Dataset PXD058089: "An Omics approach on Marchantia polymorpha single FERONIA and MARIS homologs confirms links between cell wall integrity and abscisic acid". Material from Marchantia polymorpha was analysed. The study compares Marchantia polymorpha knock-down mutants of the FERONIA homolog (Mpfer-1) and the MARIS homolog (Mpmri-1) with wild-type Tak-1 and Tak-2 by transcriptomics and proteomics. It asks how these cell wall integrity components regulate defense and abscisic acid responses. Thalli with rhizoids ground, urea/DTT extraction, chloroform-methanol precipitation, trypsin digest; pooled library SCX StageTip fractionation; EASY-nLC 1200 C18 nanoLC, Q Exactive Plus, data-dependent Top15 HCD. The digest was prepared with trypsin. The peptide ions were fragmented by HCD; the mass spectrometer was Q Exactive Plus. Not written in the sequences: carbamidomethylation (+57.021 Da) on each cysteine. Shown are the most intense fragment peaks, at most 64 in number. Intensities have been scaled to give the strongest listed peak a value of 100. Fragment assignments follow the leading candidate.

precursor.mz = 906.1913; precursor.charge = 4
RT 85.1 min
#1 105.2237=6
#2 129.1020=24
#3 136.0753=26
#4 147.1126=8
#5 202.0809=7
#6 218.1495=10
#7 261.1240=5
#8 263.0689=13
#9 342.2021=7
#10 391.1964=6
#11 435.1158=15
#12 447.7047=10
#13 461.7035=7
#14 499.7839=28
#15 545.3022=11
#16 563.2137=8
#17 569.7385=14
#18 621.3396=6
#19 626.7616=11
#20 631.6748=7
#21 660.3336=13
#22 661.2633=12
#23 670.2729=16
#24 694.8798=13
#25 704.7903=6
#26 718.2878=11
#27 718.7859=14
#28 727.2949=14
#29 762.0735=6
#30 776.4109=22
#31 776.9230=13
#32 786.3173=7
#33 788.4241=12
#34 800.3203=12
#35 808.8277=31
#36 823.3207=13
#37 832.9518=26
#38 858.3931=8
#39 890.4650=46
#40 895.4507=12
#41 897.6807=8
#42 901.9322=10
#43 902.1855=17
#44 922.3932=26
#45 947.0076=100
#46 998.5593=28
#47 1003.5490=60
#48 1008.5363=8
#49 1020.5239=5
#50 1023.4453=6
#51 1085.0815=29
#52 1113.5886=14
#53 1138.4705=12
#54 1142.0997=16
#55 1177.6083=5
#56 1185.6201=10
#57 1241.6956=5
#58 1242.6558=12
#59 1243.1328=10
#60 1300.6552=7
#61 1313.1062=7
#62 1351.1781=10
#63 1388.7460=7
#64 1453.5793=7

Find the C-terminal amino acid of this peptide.
Lysine (K).

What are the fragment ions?
947.0076  y17++
1003.5490  y18++
890.4650  y16++
808.8277  b14++
1085.0815  y19++
998.5593  y10
499.7839  y10++
136.0753  Y immonium
922.3932  b8
832.9518  y15++
129.1020  y1-H2O
776.4109  y14++
902.1855  prec-NH3++++ M+1
670.2729  b12++
1142.0997  y20++
435.1158  b4
718.7859  b13-NH3++
727.2949  b13++
1113.5886  y11
569.7385  b10++
660.3336  y7
823.3207  b7
694.8798  y13++
263.0689  b2
788.4241  y8
1138.4705  b10
800.3203  b14-NH3++
661.2633  b12-H2O++
545.3022  y6
626.7616  b11++
718.2878  b13-H2O++
1185.6201  y21++
901.9322  prec-NH3++++
218.1495  y2
563.2137  b5
147.1126  y1
858.3931  b8-CH4SO
342.2021  internal IID
461.7035  b8++
1388.7460  y13
202.0809  internal NS
631.6748  y17+++
1453.5793  b13
1023.4453  b9
391.1964  internal NYI
621.3396  y12++
1020.5239  y27+++
261.1240  internal PY

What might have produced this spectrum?
#1 M(+15.99)DGDKPYVTDNSNYIIDLYFKDPIKDANAAAK | 0.99

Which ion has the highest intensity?
m/z 947.0076 = y17++; the last 17 residues (IDLYFKDPIKDANAAAK), charge 2+.

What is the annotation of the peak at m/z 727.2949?
The m/z 727.2949 peak is b13++, meaning the first 13 residues (MDGDKPYVTDNSN), charge 2+.

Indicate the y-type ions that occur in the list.
y1, y2, y6, y7, y8, y10, y11, y12, y13, y14, y15, y16, y17, y18, y19, y20, y21 and y27.